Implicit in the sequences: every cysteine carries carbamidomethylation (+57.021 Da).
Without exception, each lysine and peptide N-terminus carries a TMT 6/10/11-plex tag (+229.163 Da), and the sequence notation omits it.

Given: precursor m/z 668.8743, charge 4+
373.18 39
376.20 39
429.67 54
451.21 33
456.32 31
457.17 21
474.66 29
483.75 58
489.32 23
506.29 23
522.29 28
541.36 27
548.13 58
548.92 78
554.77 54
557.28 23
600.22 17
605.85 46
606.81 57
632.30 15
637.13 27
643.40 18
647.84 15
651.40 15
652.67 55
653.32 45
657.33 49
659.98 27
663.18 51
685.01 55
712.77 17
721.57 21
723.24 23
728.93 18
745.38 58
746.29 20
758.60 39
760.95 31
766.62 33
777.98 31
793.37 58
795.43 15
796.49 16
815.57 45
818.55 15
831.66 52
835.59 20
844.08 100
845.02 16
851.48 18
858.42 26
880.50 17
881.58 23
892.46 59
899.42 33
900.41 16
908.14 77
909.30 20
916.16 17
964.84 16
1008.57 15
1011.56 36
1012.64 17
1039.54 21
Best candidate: CQNILQGNFKPDFYLK, 99%
Modified residues: only the fixed ones; Elemental formula: C115[13C]12H197N26[15N]3O31S; Calculated monoisotopic mass: 2671.4765 Da; Precursor error: -3.1 ppm; Protein match: Cytokine-like nuclear factor N-PAC (GLYR1, Q49A26); Residues whose order the peaks leave open: C1-N3, P11-Y14
What each peak is: 376.20: y1, 489.32: y2, 506.29: y6^2+ or y8^3+, 605.85: y11^3+, 632.30: b3, 653.32: b9^2+, 745.38: b4, 746.29: b4 13C, 758.60: y8^2+, 815.57: y9^2+, 831.66: b10^2+, 844.08: y10^2+, 858.42: b5, 908.14: y11^2+, 964.84: y12^2+, 1011.56: y6, 1012.64: y6 13C

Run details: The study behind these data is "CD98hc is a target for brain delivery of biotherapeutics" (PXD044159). Species: Homo sapiens. enzyme=trypsin. Data were collected with CID fragmentation on Orbitrap Fusion. Low-resolution MS/MS; allow 0.5 m/z on fragment masses.